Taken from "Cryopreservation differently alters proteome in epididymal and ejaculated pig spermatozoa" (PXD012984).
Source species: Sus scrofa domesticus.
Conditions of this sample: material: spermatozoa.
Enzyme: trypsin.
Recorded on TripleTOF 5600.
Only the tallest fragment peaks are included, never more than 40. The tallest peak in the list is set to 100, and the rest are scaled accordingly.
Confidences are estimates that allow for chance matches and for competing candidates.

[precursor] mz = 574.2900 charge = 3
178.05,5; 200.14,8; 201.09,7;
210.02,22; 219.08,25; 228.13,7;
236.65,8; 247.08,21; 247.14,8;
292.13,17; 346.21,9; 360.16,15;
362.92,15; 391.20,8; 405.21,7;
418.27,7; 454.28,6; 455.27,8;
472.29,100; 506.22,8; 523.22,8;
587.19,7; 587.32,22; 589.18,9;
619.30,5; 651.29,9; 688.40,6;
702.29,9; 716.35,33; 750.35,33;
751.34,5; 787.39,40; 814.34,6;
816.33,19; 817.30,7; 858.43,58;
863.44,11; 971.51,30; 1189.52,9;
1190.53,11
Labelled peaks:
* 219.08 = a2
* 228.13 = y4-NH3^2
* 236.65 = y4^2
* 247.08 = b2
* 292.13 = internal YQ
* 360.16 = b3
* 391.20 = internal YQV
* 405.21 = internal IYQ
* 454.28 = y4-H2O
* 455.27 = y4-NH3
* 472.29 = y4
* 523.22 = b4
* 587.32 = y5
* 651.29 = b5
* 716.35 = y6
* 750.35 = b6
* 787.39 = y7
* 858.43 = y8
* 863.44 = b7
* 971.51 = y9
Interpretation: DMIYQVLAAEDPSLR (secure)
Precursor error: -1.2 ppm
Backbone bonds with an ion: 10 of 14
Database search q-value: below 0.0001